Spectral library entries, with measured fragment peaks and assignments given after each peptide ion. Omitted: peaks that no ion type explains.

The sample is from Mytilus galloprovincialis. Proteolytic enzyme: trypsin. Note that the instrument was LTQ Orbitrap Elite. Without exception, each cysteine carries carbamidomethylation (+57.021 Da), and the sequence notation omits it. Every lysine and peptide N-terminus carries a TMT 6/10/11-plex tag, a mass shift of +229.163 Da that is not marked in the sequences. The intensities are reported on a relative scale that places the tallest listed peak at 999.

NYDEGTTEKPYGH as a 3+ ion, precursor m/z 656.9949
1139.4963 ... 100 [b8]
1010.4523 ... 41 [b7]
909.4117 ... 105 [b6]
891.4014 ... 40 [b6-H2O]
881.4128 ... 83 [a6]
808.3694 ... 168 [b5]
751.3442 ... 130 [b4]
723.3495 ... 65 [a4]
622.3025 ... 520 [b3]
588.3538 ... 70 [TEK internal]
507.2761 ... 159 [b2]
479.2798 ... 47 [a2]
473.2134 ... 117 [y4]
376.1616 ... 84 [y3]
344.2128 ... 236 [b1]
316.2172 ... 48 [a1]
230.1700 ... 999 [cleaved tag]
213.0979 ... 387 [y2]
195.0874 ... 104 [y2-H2O]
156.0764 ... 679 [y1]
136.0755 ... 90 [imm. Y]
110.0710 ... 405 [imm. H]
102.0541 ... 72 [imm. E]
Probability: 0.99